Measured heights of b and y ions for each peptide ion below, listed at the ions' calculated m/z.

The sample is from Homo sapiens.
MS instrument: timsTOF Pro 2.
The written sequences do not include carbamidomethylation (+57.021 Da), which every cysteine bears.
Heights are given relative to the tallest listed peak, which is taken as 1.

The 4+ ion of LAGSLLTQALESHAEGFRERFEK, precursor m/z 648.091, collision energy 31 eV
m/z 903.450 (I 1.000) [y15++] m/z 1018.003 (I 0.928) [y17++] m/z 1074.545 (I 0.759) [y18++] m/z 703.352 (I 0.663) [y11++] m/z 867.932 (I 0.663) [y14++] m/z 661.359 (I 0.626) [b13++] m/z 746.868 (I 0.602) [y12++] m/z 967.479 (I 0.434) [y16++] m/z 811.390 (I 0.373) [y13++] m/z 534.783 (I 0.301) [y8++]
m/z 708.367 (I 0.277) [y5+] m/z 1131.087 (I 0.277) [y19++] m/z 442.266 (I 0.241) [b5+] m/z 855.493 (I 0.169) [b9+] m/z 329.182 (I 0.145) [b4+] m/z 784.456 (I 0.120) [b8+]

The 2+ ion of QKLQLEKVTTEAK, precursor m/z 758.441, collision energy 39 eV
m/z 370.245 (I 1.000) [b3+] m/z 448.240 (I 0.750) [y4+] m/z 347.193 (I 0.739) [y3+] m/z 498.303 (I 0.727) [b4+] m/z 218.150 (I 0.580) [y2+] m/z 648.356 (I 0.500) [y6+] m/z 1146.636 (I 0.443) [y10+] m/z 611.388 (I 0.375) [b5+] m/z 1018.578 (I 0.330) [y9+] m/z 549.288 (I 0.295) [y5+]
m/z 740.430 (I 0.273) [b6+] m/z 776.451 (I 0.250) [y7+] m/z 1259.721 (I 0.227) [y11+] m/z 257.161 (I 0.136) [b2+] m/z 905.494 (I 0.125) [y8+] m/z 967.594 (I 0.125) [b8+] m/z 1298.731 (I 0.125) [b11+]

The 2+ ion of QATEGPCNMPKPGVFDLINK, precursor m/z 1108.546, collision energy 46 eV
m/z 487.324 (I 1.000) [y4+] m/z 1002.562 (I 0.743) [y9+] m/z 848.488 (I 0.628) [y7+] m/z 602.351 (I 0.571) [y5+] m/z 1227.710 (I 0.286) [y11+]

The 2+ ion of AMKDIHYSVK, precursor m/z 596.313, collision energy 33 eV
m/z 946.445 (I 1.000) [b8+] m/z 989.541 (I 0.784) [y8+] m/z 333.213 (I 0.686) [y3+] m/z 496.277 (I 0.490) [y4+] m/z 861.446 (I 0.490) [y7+] m/z 633.336 (I 0.255) [y5+] m/z 446.207 (I 0.216) [b4+] m/z 746.420 (I 0.216) [y6+]

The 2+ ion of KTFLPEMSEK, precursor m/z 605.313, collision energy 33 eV
m/z 716.398 (I 1.000) [b6+] m/z 720.323 (I 0.959) [y6+] m/z 494.228 (I 0.571) [y4+] m/z 1081.523 (I 0.571) [y9+] m/z 847.438 (I 0.531) [b7+] m/z 833.407 (I 0.224) [y7+]

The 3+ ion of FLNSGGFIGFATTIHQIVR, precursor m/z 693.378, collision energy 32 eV
m/z 515.330 (I 1.000) [y4+] m/z 375.203 (I 0.729) [b3+] m/z 519.806 (I 0.610) [y9++] m/z 621.851 (I 0.559) [y11++] m/z 576.278 (I 0.534) [b6+] m/z 909.487 (I 0.500) [y17++] m/z 765.473 (I 0.491) [y6+] m/z 967.568 (I 0.475) [y8+] m/z 1242.695 (I 0.458) [y11+] m/z 893.452 (I 0.449) [b9+]
m/z 433.764 (I 0.441) [y7++] m/z 652.389 (I 0.390) [y5+] m/z 1185.674 (I 0.381) [y10+] m/z 261.160 (I 0.373) [b2+] m/z 462.235 (I 0.365) [b4+] m/z 484.288 (I 0.356) [y8++] m/z 383.240 (I 0.347) [y6++] m/z 387.271 (I 0.347) [y3+] m/z 780.438 (I 0.347) [y14++] m/z 808.949 (I 0.305) [y15++]
m/z 593.341 (I 0.263) [y10++] m/z 274.187 (I 0.237) [y2+] m/z 866.521 (I 0.237) [y7+] m/z 678.393 (I 0.229) [y12++] m/z 966.029 (I 0.220) [y18++] m/z 1355.779 (I 0.212) [y12+] m/z 852.465 (I 0.195) [y16++] m/z 1038.605 (I 0.195) [y9+] m/z 519.256 (I 0.085) [b5+] m/z 836.430 (I 0.085) [b8+]